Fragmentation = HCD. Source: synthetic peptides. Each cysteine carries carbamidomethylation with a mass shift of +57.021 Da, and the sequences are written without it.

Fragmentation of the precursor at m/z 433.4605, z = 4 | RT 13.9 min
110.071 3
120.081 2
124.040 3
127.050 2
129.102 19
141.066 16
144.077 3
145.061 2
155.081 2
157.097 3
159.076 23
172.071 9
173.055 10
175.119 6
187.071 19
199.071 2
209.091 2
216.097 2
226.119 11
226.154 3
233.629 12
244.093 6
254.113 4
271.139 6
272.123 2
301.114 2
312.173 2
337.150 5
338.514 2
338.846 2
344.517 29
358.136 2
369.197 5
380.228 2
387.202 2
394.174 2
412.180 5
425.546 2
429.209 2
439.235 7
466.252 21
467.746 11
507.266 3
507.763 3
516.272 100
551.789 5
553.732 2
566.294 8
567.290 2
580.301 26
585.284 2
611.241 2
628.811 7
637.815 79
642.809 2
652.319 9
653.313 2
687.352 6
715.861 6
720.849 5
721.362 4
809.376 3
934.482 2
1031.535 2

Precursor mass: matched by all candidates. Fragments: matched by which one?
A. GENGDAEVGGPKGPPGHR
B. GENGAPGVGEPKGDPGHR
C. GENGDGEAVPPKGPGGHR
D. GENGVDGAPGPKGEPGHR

Final answer: D, GENGVDGAPGPKGEPGHR. Number of matched b and y ions: 10 for A, 10 for B, 10 for C and 21 for D.

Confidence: 99%
Peak assignments: 110.071 H immonium, 129.102 internal GV-CO, 144.077 internal NG-CO, 145.061 internal DG-CO, 155.081 internal PG, 157.097 internal GV, 159.076 a2, 172.071 internal NG, 173.055 internal DG, 175.119 y1, 187.071 b2, 216.097 internal EN-CO, 226.119 internal GAP, 226.154 internal PK, 233.629 y4 2+, 244.093 internal EN, 271.139 internal NGV, 272.123 internal GVD, 301.114 b3, 344.517 y10 3+, 358.136 b4, 369.197 y3, 380.228 internal PGPK, 387.202 y12 3+, 425.546 y13 3+, 439.235 y8 2+, 466.252 y4, 467.746 y9 2+, 507.266 y10-H2O 2+, 507.763 y10-NH3 2+, 516.272 y10 2+, 551.789 y11 2+, 566.294 internal PGPKGE, 580.301 y12 2+, 611.241 b7-H2O, 628.811 y13-H2O 2+, 637.815 y13 2+, 652.319 y6, 687.352 y14 2+, 715.861 y15 2+, 934.482 y9, 1031.535 y10